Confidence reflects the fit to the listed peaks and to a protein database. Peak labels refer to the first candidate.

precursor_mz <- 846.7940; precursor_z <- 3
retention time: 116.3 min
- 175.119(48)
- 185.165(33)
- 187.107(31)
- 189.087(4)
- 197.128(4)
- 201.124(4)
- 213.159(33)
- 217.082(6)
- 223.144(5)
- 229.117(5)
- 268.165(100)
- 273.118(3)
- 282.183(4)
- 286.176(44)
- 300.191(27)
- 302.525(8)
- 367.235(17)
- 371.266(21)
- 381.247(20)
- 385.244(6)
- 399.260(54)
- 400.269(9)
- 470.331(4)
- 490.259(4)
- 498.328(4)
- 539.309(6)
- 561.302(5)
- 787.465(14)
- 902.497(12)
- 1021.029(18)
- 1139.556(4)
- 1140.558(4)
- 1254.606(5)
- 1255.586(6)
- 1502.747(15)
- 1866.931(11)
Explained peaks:
175.119,y1
490.259,y4
561.302,y5
787.465,y7
902.497,y8
1502.747,y14
1021.029,y18^2
187.107,b2
286.176,b3
399.260,b4
498.328,b5
273.118,y2-17
268.165,b3-18
381.247,b4-18
371.266,a4
470.331,a5
185.165,int. VI-28
197.128,int. VP
201.124,int. SL
213.159,int. VI
229.117,int. DL
282.183,int. SVI-18
300.191,int. SVI
385.244,int. LIAS
539.309,int. PVWR
Suggested sequence: VSVIVPVWRPGPSFDDLIASLDR
How sure: 0.90
Modifications: none; Theoretical neutral mass: 2537.3642 Da; Mass error: -1.6 ppm; Precursor neutral mass: 2537.360 Da; Residues whose order the peaks leave open: V1-S2, P6-R9, P10-D15, S20-D22

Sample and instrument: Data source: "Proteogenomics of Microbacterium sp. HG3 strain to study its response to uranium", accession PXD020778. Origin (species): Microbacterium sp. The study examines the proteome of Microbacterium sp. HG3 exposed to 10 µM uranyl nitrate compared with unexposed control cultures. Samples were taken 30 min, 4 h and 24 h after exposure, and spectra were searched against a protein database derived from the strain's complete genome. Protease for the digest: trypsin. These spectra were measured on Q Exactive HF.